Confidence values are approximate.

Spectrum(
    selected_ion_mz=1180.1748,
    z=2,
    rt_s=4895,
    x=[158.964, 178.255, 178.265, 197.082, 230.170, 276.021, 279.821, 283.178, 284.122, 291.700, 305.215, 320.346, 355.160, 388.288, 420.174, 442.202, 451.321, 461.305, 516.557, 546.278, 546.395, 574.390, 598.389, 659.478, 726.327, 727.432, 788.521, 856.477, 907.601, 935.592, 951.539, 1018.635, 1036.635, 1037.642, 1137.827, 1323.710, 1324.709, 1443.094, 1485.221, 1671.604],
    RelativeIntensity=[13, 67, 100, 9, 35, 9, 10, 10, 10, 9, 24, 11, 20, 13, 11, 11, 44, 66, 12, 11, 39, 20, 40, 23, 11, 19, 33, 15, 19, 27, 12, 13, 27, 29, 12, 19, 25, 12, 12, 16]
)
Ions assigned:
- 305.22: tag ion
- 355.16: internal PEQ
- 451.32: y1
- 546.40: b2
- 598.39: y2
- 659.48: b3
- 726.33: internal PEQIEE
- 727.43: y3
- 788.52: b4
- 856.48: y4
- 907.60: a5
- 935.59: b5
- 951.54: y5-H2O
- 1018.64: b6-H2O
- 1036.64: b6
- 1037.64: b6 M+1
- 1323.71: y8
- 1324.71: y8 M+1
Hits:
* IK[TMTpro]IEFTPEQIEEFK[TMTpro] | 0.99
Modifications: a TMTpro tag on K2 and a TMTpro tag on K14
Molecular formula: C98[13C]14H177N19[15N]4O31
Calculated monoisotopic mass: 2358.3332 Da
Explained intensity: 48%
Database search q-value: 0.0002
Protein match: Myosin light chain 3 (Myl3, P09542)
Species: Mus musculus
Precursor neutral mass: 2358.335 Da
Residues the ladder does not order: I1-K2, P7-I10

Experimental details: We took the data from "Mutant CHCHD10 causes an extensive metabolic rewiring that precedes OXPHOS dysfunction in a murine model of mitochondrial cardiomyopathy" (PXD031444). Organism of origin: Mus musculus. Experimental condition: material: heart. Proteins were cut into peptides with trypsin. Fragmentation by HCD; spectra measured on Orbitrap Fusion Lumos.